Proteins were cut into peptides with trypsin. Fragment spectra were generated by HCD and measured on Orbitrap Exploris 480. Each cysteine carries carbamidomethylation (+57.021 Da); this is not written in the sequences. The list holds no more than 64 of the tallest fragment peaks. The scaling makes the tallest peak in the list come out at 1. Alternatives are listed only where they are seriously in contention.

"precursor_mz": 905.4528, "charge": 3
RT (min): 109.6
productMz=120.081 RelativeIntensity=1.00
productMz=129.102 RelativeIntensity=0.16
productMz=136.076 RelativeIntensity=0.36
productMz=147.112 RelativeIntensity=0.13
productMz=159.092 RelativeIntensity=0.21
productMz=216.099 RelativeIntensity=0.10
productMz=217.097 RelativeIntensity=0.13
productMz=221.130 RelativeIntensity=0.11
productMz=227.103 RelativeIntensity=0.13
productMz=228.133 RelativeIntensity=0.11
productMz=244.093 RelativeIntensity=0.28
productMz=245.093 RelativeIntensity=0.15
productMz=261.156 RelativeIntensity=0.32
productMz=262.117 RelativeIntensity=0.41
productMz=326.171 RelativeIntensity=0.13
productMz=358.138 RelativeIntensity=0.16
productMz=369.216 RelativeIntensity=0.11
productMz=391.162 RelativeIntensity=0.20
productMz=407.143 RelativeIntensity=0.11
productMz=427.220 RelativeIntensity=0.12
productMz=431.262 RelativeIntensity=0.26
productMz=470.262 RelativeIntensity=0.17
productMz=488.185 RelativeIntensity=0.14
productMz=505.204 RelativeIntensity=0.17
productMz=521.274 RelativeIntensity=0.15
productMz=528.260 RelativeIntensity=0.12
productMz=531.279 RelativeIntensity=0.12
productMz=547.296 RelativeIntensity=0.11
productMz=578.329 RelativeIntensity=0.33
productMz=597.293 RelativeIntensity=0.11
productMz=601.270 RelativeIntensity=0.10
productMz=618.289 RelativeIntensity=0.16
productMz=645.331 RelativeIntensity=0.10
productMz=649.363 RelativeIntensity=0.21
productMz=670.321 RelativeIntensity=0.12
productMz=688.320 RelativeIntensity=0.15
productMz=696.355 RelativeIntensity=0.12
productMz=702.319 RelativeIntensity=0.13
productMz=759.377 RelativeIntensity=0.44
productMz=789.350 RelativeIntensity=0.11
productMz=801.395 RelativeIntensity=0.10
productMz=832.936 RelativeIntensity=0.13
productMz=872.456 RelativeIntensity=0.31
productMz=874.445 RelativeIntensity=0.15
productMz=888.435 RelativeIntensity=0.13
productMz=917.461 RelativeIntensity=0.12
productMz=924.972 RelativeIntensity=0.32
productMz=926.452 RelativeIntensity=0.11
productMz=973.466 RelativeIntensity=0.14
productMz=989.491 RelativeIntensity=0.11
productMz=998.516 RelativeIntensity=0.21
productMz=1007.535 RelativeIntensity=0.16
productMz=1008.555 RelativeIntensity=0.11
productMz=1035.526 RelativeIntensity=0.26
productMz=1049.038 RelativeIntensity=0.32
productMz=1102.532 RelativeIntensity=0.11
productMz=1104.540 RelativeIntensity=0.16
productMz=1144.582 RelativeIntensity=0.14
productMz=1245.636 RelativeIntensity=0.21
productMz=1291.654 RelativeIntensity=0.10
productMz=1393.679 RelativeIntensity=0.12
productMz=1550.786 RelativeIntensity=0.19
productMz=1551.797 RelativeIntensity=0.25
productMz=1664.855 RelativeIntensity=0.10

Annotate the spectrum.
y1+ +K (147.112), y2+ +N (261.156), y4+ +GL (431.262), y5+ +F (578.329), y6+ +A (649.363), y9+ +NML (1007.535), y10+ +H (1144.582), y11+ +T (1245.636), y14+ +GTF (1550.786), y17++ +GQL (924.972), y18++ +F (998.516), y19++ +T (1049.038), b2+ +FN (262.117), b3+ +E (391.162), b4+ +N (505.204), b5+ +I (618.289), y1-H2O+ (129.102), y18-H2O++ (989.491), b2-NH3+ (245.093), b4-NH3+ (488.185), b5-NH3+ (601.270), b6-NH3+ (702.319), int(NE-CO) (216.099), int(NI) (228.133), int(NE) (244.093), int(NEN) (358.138), imm(F) (120.081), y14+ iso1 (1551.797)

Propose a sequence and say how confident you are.
FNENITFGQLGTFTHNMLAFGLNK - very strong, 99%